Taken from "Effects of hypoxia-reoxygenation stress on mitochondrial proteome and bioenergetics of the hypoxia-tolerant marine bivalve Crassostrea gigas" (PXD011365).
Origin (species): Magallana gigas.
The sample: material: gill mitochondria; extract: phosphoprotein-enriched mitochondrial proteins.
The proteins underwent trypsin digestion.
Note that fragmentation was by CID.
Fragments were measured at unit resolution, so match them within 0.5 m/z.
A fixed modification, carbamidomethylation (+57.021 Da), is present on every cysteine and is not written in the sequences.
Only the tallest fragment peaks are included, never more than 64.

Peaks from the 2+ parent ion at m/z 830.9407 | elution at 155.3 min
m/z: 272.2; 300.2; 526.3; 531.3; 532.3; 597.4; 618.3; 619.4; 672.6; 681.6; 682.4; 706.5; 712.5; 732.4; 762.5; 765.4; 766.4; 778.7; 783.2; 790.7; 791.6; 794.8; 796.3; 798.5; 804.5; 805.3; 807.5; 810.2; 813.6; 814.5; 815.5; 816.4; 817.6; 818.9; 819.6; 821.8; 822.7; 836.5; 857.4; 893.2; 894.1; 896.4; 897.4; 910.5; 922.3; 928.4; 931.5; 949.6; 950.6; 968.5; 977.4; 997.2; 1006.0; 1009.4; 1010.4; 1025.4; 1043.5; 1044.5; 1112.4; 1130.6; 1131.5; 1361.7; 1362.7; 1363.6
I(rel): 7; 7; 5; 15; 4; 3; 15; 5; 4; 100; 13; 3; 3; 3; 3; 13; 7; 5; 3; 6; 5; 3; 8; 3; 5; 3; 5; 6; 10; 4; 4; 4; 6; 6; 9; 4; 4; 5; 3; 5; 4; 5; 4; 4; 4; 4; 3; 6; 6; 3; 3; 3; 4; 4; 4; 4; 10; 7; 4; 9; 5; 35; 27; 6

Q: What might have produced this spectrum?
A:
- WIPSDLLAFSPTWK 99%

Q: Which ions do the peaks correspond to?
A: 531.3 y4 | 618.3 y5 | 765.4 y6 | 836.5 y7 | 949.6 y8 | 1361.7 y12 | 681.6 y12++ | 300.2 b2 | 712.5 b6 | 896.4 b8 | 1043.5 b9 | 1130.6 b10 | 931.5 y8-H2O | 807.5 b7-H2O | 272.2 a2 | 532.3 y4 M+1 | 619.4 y5 M+1 | 766.4 y6 M+1 | 897.4 b8 M+1 | 1131.5 b10 M+1 | 1362.7 y12 M+1

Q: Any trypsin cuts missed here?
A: No, none.